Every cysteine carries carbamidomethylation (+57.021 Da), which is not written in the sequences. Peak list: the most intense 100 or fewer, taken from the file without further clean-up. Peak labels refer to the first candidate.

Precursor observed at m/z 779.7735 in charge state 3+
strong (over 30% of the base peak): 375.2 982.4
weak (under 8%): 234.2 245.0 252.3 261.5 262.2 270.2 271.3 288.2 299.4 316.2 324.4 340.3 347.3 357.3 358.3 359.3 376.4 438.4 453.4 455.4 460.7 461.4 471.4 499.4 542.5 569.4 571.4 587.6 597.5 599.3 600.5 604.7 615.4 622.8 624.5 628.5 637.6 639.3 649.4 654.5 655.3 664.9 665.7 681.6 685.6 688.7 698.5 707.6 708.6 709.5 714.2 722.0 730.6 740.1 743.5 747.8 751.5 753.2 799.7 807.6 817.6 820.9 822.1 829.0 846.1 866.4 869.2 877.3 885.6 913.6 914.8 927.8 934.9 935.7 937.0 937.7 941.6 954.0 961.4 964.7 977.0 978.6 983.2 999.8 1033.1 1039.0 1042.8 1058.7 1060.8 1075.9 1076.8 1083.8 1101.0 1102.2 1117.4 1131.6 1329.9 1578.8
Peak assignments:
ion	m/z
y14^2	820.9
y15^2	877.3
y17^2	982.4
y17^3	655.3
y18^2	1039.0
b2	262.2
b3	375.2
b6	698.5
b3-H2O	357.3
a2	234.2
a3	347.3
b3 13C	376.4
Candidate: NFIPLLNPVSQDFVSLLHKR
Estimated probability: 0.90
Competing matches: -
Theoretical neutral mass: 2336.3005 Da
Mass error: -0.8 ppm
Intensity explained: 58%
Bonds covered: 4 of 19
Precursor neutral mass: 2336.299 Da
Stretches of unproven order: N1-F2, P4-L5, N7-R20

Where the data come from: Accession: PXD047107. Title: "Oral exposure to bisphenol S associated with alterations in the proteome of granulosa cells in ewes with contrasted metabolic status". Species of origin: Ovis aries. The sample: strain: Ile-de-France; material: granulosa cells from preovulatory follicles; fraction: gel band 3. The peptides result from digestion with trypsin. Instrument used: LTQ Orbitrap Velos. Expect fragment mass errors of up to 0.5 m/z.